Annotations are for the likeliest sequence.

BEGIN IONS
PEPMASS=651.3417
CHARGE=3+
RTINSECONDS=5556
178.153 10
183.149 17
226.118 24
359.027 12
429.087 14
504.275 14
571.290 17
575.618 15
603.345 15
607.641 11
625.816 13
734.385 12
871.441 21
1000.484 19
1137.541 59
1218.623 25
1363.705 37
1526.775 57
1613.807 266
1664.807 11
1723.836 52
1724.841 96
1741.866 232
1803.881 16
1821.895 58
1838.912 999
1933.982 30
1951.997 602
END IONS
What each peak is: a2 = 183.15, internal PQ = 226.12, y4 = 504.28, b5-H2O = 571.29, y5 = 603.35, y10++ = 625.82, y6 = 734.39, y7 = 871.44, y8 = 1000.48, y9 = 1137.54, b10 = 1218.62, y11 = 1363.71, y12 = 1526.78, y13 = 1613.81, y14-H2O = 1723.84, y14-NH3 = 1724.84, y14 = 1741.87, y15-NH3 = 1821.90, y15 = 1838.91, parent = 1952.00
Top candidate: LPQSYLIHEHMVITDR
Assignment confidence: near certain, 99%
Modifications: none | Chemical formula: C87H138N24O25S | Theoretical neutral mass: 1950.9986 Da | Share of listed intensity explained: 96% | Bond coverage: 12 of 15 | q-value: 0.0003 | From protein: Integral membrane protein 2B (ITM2B, Q3T0P7) | Location: 193-208 | Protein's organism: Bos taurus | Measured neutral mass: 1951.003 Da | Residues the ladder does not order: I13-R16

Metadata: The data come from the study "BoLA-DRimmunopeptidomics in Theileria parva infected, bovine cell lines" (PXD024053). The material is from Bos taurus. Cell lysis, BoLA-I depletion then BoLA-DR immunoaffinity capture (ILA-21), acid elution, RP-HPLC fractionation with odd/even pooling; nanoLC-MS/MS on PepMap C18, HCD top20 on Orbitrap Fusion Lumos or Q Exactive HF-X. The peptides were not produced by a protease digestion step.